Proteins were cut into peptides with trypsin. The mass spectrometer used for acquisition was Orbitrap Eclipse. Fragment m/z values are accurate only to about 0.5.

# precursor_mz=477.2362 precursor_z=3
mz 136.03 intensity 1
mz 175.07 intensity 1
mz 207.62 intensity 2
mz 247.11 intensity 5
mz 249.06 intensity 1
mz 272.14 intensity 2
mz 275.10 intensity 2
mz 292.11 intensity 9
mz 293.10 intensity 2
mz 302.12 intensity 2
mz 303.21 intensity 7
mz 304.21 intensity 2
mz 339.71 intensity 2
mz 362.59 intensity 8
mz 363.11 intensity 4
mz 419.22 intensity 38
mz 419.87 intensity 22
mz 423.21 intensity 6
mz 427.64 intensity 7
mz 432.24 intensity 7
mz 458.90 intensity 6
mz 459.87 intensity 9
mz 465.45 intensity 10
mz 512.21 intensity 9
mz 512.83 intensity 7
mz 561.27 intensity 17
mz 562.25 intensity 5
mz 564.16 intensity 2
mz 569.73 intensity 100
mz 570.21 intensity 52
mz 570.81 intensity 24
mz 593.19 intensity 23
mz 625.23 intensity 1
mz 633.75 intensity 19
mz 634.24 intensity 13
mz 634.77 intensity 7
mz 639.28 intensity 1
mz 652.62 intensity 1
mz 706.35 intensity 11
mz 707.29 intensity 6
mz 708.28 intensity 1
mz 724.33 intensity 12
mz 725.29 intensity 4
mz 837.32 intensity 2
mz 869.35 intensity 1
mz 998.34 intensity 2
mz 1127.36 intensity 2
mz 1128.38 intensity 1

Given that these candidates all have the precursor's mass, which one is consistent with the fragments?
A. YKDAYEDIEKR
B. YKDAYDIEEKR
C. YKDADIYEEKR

Candidate C. b and y ions that find a matching peak: 10 for A, 12 for B and 18 for C.

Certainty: 99%
Fragment assignments:
175.07  y_1
303.21  y_2
432.24  y_3
561.27  y_4
724.33  y_5
362.59  y_5^2+
419.22  y_6^2+
512.21  y_8^2+
569.73  y_9^2+
633.75  y_10^2+
292.11  b_2
593.19  b_5
706.35  b_6
869.35  b_7
275.10  b_2-17
562.25  y_4 iso1
725.29  y_5 iso1